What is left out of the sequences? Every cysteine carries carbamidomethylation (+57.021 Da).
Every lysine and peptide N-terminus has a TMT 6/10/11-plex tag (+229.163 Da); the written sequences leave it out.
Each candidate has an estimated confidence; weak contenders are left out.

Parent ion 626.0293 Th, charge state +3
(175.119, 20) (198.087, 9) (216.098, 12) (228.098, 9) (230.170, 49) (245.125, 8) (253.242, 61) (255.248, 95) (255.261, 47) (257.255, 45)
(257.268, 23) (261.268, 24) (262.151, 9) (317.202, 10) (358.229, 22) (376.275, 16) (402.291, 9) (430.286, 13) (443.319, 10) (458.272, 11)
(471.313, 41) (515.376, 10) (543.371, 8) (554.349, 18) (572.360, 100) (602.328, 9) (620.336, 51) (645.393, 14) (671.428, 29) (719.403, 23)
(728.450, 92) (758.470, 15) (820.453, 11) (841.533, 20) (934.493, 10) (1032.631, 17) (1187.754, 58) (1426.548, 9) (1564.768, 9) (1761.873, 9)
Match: GALTVGITNTVGSTISR (confidence 99%)
Mods: only the fixed ones; Precursor error: +1.7 ppm; Share of listed intensity explained: 53%; Bonds covered: 12 of 16; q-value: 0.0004; From protein: glutamine--fructose-6-phosphate transaminase (isomerizing) (A0A3Q2FRW6); Protein's organism: Cyprinodon variegatus; Precursor neutral mass: 1875.066 Da
Assignments:
ion	m/z
y1+	175.119
internal-TN-H2O	198.087
internal-TN	216.098
intact tag	230.170
y2-NH3+	245.125
y2+	262.151
b2+	358.229
a3+	443.319
y4-H2O+	458.272
b3+	471.313
b4-H2O+	554.349
b4+	572.360
y6-H2O+	602.328
y6+	620.336
b5+	671.428
y7+	719.403
b6+	728.450
y8+	820.453
b7+	841.533
y9+	934.493

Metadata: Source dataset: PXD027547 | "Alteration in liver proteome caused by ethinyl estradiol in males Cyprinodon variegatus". The sample under study is from Cyprinodon variegatus. Peptides were produced with trypsin as the protease. MS instrument: LTQ Orbitrap Elite.